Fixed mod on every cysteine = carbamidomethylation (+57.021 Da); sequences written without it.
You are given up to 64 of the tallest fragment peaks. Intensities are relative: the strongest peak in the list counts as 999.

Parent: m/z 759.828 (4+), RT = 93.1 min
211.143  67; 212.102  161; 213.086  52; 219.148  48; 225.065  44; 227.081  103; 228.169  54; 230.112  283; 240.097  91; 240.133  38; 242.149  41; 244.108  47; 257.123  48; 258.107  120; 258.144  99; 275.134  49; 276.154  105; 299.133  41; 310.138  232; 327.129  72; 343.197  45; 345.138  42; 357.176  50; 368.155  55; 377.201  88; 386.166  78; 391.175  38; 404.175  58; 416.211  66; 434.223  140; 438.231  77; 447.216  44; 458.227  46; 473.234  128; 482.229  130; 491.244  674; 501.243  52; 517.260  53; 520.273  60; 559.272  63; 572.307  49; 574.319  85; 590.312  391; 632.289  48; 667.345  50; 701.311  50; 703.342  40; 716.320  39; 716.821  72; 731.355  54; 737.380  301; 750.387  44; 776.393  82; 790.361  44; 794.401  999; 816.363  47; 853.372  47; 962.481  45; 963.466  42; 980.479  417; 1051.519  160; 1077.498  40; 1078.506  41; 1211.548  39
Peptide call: SSTQLDVKPPDPLFSCCAWGFVGGTEK + an iron(III) ion in place of three protons (+52.911 Da) (site open) (good, 90%)
From protein: Uncharacterized protein (NITMOv2_4476, A0A0K2GIT2)
Location: 90-116
Taxon: Nitrospira moscoviensis
Annotated peaks: y2 at 276.154; y3 at 377.201; y4 at 434.223; y5 at 491.244; y6 at 590.312; y7 at 737.380; y8 at 794.401; y9 at 980.479; y10 at 1051.519; y11 at 1211.548; b4 at 404.175; b5 at 517.260; b6 at 632.289; b7 at 731.355; b13^2+ at 716.320; y2-H2O at 258.144; y4-H2O at 416.211; y5-H2O at 473.234; y6-H2O at 572.307; y8-H2O at 776.393; y9-NH3^2+ at 482.229; b3-H2O at 258.107; b4-H2O at 386.166; int. PL at 211.143; int. TQ-H2O at 212.102; int. VK at 228.169; int. TQ at 230.112; int. QL at 242.149; int. WG at 244.108; int. TQL at 343.197; int. GGTE at 345.138; int. QLD at 357.176; int. WGF at 391.175

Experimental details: Organism of origin: Nitrospira moscoviensis. Recorded for this sample: run type: fraction series; strain: M-1; genome: NZ_CP011801.1; material: cells; medium: NOB mineral salts medium with nitrite; setting: membrane bioreactor, steady state; extract: soluble protein fraction, high pH reversed-phase fractionated; fraction: high pH fraction 6. Enzyme used for proteolysis: trypsin. Recorded on Q Exactive.